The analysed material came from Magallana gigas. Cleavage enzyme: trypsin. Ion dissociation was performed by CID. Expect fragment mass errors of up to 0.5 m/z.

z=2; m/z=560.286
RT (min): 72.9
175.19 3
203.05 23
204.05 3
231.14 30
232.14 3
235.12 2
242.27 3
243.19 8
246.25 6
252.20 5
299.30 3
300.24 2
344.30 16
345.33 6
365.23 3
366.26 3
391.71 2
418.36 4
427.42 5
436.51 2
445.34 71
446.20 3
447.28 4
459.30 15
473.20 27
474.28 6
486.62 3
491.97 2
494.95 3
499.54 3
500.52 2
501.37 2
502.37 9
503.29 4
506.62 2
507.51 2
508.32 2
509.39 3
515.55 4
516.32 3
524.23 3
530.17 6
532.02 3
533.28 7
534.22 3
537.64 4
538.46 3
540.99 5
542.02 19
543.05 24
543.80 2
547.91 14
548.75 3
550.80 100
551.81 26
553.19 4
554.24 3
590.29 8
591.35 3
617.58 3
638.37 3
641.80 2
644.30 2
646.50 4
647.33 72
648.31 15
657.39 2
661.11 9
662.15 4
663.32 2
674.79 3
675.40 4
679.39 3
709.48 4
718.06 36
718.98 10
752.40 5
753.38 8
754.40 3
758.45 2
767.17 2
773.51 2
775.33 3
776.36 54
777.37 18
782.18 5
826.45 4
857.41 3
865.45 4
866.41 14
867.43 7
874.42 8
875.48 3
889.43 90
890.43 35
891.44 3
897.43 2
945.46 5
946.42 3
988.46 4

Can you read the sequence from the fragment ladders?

The neutral mass of the precursor (m/z 560.286, 2+) is 1118.557 Da.

y ladder from the C-terminus, baseline water + proton = 19.018:
y1 175.19: +156.17 = R
y2 246.25: +71.06 = A
y4 459.30: +213.05 = perhaps G + R, or N + V (order unknown)
y5 590.29: +130.99 = M
y6 647.33: +57.04 = G
y7 776.36: +129.03 = E
y8 889.43: +113.07 = L/I
y9 988.46: +99.03 = V
How far from the last y ion to MH+? 131.10 = M

The b ions, taken from the N-terminus, build up from a proton (1.007):
b2 231.14: +230.13 = perhaps D + D, or E + T, or M + V (order unknown)
b3 344.30: +113.16 = L/I
b4 473.20: +128.90 = E
b5 530.17: +56.97 = G
b7 775.33: +245.16 = perhaps M + N (order unknown)
b8 874.42: +99.09 = V
b9 945.46: +71.04 = A
Last b ion to MH+ minus water: 156.09 = R

b 775.33 plus y 459.30 differs from the neutral mass plus two protons by 114.06 = N

Match = MVIEGMNVAR, mass (calc.) = 1118.558 Da. These steps cannot tell L from I.

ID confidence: 99%
Annotated peaks: parent-H2O^2 (550.80), y8 (889.43), y6 (647.33), y8^2 (445.34), y7 (776.36), y8 isotope (890.43), b2 (231.14), b4 (473.20), a2 (203.05), y7 isotope (777.37), b3 (344.30), y6 isotope (648.31), y4 (459.30), b8 (874.42), y5 (590.29), b4 isotope (474.28), b5 (530.17), y2 (246.25), b9 (945.46), y9 (988.46), b7 (775.33), b8-NH3 (857.41), b8 isotope (875.48), y1 (175.19), y5 isotope (591.35), b9 isotope (946.42)